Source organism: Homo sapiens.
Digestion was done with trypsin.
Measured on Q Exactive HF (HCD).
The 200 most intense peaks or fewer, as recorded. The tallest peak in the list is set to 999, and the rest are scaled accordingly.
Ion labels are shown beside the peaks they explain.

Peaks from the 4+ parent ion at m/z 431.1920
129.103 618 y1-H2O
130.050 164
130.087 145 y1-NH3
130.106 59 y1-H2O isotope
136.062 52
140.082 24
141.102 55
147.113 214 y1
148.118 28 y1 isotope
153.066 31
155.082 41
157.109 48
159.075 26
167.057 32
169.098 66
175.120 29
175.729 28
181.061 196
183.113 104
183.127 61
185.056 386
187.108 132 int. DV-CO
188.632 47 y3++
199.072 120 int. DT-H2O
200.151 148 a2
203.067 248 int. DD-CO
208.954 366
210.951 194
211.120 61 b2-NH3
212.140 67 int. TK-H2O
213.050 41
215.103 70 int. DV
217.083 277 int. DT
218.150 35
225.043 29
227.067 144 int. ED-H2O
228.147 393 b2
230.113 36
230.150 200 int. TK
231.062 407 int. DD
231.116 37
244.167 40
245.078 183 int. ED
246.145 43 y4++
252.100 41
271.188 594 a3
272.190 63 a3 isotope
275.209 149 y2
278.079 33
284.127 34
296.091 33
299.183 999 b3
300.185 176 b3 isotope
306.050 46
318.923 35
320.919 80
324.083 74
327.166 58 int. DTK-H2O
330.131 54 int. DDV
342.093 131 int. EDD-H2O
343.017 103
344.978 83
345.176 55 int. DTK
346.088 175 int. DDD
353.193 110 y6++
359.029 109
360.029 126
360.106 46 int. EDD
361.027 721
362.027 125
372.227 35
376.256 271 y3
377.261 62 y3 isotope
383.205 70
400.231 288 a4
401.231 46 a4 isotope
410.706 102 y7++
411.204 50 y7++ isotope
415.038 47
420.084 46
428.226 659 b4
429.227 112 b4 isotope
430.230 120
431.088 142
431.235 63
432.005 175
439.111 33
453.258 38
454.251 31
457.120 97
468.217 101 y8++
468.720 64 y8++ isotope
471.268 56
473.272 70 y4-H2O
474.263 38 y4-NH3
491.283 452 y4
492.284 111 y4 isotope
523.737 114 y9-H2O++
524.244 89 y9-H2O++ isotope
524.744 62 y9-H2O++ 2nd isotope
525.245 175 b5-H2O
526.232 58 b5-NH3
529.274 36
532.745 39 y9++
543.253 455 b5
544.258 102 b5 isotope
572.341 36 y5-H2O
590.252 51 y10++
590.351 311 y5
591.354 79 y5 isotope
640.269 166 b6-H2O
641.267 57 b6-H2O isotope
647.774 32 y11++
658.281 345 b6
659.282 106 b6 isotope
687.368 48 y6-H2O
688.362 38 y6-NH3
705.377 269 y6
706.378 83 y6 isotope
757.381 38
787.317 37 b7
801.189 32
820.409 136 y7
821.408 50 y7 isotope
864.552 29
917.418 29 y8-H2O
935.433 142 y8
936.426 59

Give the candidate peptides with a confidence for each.
RAAEDDEDDDVDTKK
Reliability: very strong

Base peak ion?
m/z 299.183 is labelled b3, which refers to the first 3 residues (RAA), charge 1+.

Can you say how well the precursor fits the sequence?
Theory gives m/z 431.1920; the error is then +0.1 ppm.

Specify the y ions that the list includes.
y1, y2, y3, y4, y5, y6, y7, y8, y9, y10 and y11.

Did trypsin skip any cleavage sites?
2; cleavage was missed after R1 and K14.